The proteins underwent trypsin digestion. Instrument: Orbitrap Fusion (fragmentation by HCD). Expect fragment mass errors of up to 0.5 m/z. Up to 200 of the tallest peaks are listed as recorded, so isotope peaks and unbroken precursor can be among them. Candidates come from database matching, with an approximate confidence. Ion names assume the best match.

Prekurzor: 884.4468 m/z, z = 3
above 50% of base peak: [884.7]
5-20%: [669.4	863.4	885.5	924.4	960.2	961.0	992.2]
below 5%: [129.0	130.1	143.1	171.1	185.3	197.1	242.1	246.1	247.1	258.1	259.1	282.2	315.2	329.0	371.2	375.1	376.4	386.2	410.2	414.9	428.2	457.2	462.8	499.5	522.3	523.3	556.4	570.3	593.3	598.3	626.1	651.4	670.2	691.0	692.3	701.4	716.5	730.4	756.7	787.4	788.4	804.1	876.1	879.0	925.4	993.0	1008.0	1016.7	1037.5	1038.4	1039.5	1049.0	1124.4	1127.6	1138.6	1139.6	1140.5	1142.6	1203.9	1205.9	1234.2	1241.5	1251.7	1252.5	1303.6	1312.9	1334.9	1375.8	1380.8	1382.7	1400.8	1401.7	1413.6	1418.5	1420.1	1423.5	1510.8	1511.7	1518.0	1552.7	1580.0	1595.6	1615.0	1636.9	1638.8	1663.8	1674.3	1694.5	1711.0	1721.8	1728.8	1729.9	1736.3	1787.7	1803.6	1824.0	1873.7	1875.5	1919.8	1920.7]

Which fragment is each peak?
992.2 y17²⁺
669.4 b7
924.4 y8
787.4 y7
1138.6 y10
462.8 y8²⁺
246.1 y2
925.4 y8 M+1
171.1 b2
428.2 b5
670.2 b7 M+1
1037.5 y9
1139.6 y10 M+1
804.1 y21³⁺
651.4 b7-H2O
788.4 y7 M+1
593.3 y5
522.3 y4
1203.9 b22²⁺
730.4 y6
556.4 b6
410.2 b5-H2O
691.0 y12²⁺
1251.7 y11
1038.4 y9 M+1
1380.8 y12
143.1 a2
457.2 b9²⁺
1142.6 b11
375.1 y3
242.1 b3
1382.7 b13-H2O

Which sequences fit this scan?
VAAGEKIPM[Oxidation]TQEEITLHGHAFEAR (prob. 99%)

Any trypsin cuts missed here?
1 altogether: after K6.

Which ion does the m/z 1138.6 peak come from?
The signal at m/z 1138.6 is annotated y10: the last 10 residues (TLHGHAFEAR), charge 1+.

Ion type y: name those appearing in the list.
y2, y3, y4, y5, y6, y7, y8, y9, y10, y11, y12, y17 and y21.

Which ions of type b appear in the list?
b2, b3, b5, b6, b7, b9, b11 and b22.